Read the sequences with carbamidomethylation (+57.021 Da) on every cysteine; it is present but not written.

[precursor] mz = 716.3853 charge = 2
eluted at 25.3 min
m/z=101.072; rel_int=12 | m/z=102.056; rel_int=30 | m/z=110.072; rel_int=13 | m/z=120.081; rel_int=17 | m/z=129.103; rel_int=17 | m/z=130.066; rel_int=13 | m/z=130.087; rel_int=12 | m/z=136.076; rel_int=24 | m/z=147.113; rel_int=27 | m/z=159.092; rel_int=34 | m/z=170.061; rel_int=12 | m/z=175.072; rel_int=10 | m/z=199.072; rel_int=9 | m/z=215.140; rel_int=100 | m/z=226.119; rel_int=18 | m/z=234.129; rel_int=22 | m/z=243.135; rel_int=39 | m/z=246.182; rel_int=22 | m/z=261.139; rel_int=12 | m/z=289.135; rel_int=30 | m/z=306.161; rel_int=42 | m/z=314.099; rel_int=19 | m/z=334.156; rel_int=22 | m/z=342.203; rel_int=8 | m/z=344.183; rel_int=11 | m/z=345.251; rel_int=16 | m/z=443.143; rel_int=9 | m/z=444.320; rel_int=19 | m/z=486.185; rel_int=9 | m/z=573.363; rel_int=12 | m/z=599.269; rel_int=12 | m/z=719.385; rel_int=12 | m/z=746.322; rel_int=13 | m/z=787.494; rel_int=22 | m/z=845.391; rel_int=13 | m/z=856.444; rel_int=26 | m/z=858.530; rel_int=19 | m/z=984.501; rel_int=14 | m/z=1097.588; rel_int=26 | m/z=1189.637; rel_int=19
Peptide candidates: {"IEDSEATLEVVVK": 0.99}
Mods: none | Elemental formula: C62H106N14O24 | Precursor mass error: +3.9 ppm | Backbone bonds with an ion: 9 of 12 | From protein: Aggrecan core protein (ACAN, P16112) | Position in protein: 139-151 | Protein's organism: Homo sapiens | Termini: one end was not made by the enzyme | Order not shown by the fragments: I1-E2, D3-E5
Fragment ions: 102.056 Imm-E, 129.103 y1-H2O, 130.087 y1-NH3, 147.113 y1, 215.140 a2, 243.135 b2, 246.182 y2, 342.203 internal-LEV, 344.183 internal-TLE, 345.251 y3, 444.320 y4, 573.363 y5, 746.322 b7, 787.494 y7, 858.530 y8, 1189.637 y11

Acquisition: The biological material was derived from Homo sapiens. Laser microdissection of cartilage zones, in situ trypsin digestion with RapiGest, label-free data-dependent LC-MS/MS on Q Exactive with Dionex Ultimate 3000 nanoLC. Sample conditions: material: articular cartilage; extract: deep zone. The proteins were cleaved with trypsin. The instrument used was Q Exactive.